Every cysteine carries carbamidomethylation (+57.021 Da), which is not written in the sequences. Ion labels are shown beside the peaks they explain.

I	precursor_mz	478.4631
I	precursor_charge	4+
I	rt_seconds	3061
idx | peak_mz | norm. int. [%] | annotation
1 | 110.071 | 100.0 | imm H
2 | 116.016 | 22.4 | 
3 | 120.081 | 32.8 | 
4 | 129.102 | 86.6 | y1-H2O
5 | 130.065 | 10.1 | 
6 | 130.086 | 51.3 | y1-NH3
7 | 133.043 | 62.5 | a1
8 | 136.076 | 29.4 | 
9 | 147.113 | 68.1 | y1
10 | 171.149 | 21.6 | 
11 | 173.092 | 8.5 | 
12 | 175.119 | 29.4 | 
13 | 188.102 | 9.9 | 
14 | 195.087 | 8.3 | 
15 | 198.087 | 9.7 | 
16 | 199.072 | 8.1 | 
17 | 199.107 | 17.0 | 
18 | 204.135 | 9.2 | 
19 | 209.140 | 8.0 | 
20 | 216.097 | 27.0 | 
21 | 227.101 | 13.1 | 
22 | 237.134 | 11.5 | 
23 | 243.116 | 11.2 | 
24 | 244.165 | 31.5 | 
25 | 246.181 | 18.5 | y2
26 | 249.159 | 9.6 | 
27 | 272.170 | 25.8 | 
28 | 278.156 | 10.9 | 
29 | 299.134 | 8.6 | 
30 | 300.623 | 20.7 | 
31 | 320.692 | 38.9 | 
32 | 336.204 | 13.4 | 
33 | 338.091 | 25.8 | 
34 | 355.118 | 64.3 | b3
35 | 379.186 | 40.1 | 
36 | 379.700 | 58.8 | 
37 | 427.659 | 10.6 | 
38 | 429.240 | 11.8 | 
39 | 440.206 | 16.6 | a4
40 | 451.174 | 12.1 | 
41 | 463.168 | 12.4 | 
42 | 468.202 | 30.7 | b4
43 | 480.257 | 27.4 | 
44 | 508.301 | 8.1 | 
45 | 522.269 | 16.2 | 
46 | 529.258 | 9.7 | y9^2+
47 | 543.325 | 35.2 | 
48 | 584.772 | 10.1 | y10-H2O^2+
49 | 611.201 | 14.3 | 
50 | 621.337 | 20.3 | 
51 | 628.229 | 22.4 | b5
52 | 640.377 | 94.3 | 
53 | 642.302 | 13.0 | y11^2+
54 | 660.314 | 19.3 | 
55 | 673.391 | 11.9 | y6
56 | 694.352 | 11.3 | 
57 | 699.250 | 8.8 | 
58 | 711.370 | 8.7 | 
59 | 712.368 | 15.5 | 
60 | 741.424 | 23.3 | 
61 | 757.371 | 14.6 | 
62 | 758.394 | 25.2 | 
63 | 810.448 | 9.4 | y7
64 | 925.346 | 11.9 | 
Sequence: CGHLCPESCHDQALVK (secure, 99%)
Calculated mass: 1909.8233 Da
Matched intensity: 37%
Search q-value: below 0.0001
From protein: Nuclear transcription factor, X-box binding-like 1 (Nfxl1, E9Q8I7)
Position in protein: 596-611
Measured neutral mass: 1909.823 Da
Apparently also in the isolation window: VVHVNGFGK [z=2] - 204.135 y2 | 336.204 b3 | 522.269 y5 | 621.337 y6 | 758.394 y7

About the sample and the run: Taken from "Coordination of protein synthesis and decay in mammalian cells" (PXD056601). Organism(s): Mus musculus. Proteins were digested with trypsin. The measurements used Orbitrap Exploris 480 as the mass spectrometer and HCD for fragmentation.